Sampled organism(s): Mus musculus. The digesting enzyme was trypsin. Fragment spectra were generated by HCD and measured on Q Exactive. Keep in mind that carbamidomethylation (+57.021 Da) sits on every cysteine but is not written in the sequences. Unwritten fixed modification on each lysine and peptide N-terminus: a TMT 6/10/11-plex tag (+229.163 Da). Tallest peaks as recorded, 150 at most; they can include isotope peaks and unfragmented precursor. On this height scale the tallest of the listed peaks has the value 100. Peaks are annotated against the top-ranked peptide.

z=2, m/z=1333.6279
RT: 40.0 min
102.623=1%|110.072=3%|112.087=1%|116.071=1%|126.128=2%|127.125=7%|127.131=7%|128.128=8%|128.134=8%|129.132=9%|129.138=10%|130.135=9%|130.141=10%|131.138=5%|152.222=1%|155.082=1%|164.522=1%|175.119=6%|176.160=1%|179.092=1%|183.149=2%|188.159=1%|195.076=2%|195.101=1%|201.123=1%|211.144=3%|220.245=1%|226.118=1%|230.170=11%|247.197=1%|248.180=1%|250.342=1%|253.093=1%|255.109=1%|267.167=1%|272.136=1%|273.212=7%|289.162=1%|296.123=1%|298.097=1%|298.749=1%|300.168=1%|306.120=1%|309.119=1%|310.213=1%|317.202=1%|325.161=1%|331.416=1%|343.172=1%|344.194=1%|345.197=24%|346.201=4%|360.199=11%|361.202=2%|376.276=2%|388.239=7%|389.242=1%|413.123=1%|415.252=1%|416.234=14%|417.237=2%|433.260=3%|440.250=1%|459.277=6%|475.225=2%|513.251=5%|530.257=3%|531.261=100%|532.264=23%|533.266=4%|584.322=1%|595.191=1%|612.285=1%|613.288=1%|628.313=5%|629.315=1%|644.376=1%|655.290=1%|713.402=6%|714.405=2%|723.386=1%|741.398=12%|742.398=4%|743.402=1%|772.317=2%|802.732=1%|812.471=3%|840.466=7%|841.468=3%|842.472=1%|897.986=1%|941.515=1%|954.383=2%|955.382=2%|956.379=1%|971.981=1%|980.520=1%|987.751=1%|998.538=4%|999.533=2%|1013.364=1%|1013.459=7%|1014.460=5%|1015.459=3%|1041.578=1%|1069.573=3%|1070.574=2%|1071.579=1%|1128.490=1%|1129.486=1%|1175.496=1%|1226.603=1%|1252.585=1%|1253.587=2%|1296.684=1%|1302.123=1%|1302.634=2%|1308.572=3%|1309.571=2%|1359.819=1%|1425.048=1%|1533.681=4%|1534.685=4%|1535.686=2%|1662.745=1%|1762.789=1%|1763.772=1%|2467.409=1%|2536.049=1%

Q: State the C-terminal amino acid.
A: Arginine, symbol R.

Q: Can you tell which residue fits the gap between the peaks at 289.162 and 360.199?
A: The distance between the peaks is 71.037, which fits the residue mass of alanine (A), 71.037.

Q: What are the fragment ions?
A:
ion	m/z
y1	175.119
y2	289.162
y3	360.199
y4	475.225
y5	612.285
y6	772.317
y8	1013.459
y9	1128.490
b1	345.197
b2	416.234
b3	531.261
b4	628.313
b5	741.398
b6	840.466
b7	941.515
b8	998.538
b9	1069.573
y2-17	272.136
y3-17	343.172
y11-64	1308.572
y14-64	1533.681
y17-64	1762.789
b3-18	513.251
b5-18	723.386
b8-18	980.520
a1	317.202
a2	388.239
a5	713.402
a6	812.471
a9	1041.578
internal PG	155.082
internal PL-28	183.149
internal VT	201.123
internal PL	211.144
internal GAP	226.118
internal HD	253.093
internal CH	298.097
internal PLV	310.213
internal CHD	413.123
Imm-H	110.072
Imm-R-17	112.087
tag ion	230.170
reporter ion	126.128
reporter ion	127.125
reporter ion	127.131
reporter ion	128.128
reporter ion	128.134
reporter ion	129.132
reporter ion	129.138
reporter ion	130.135
reporter ion	130.141
reporter ion	131.138
b1 M+1	346.201
y3 M+1	361.202
a2 M+1	389.242
b2 M+1	417.237
b3 M+1	532.264
b3 M+2	533.266
b4 M+1	629.315
a5 M+1	714.405
b5 M+1	742.398
b5 M+2	743.402
b6 M+1	841.468
b6 M+2	842.472
b8 M+1	999.533
y8 M+1	1014.460
y8 M+2	1015.459
b9 M+1	1070.574
b9 M+2	1071.579
y9 M+1	1129.486
y11-64 M+1	1309.571
y14-64 M+1	1534.685
y14-64 M+2	1535.686

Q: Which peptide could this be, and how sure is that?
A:
1. DADPLVTGAPGAPM[Oxidation]DLQCHDANR - 98%

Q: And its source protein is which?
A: Myomesin 2 (Myom2, Q14BI5), residues 374 to 396.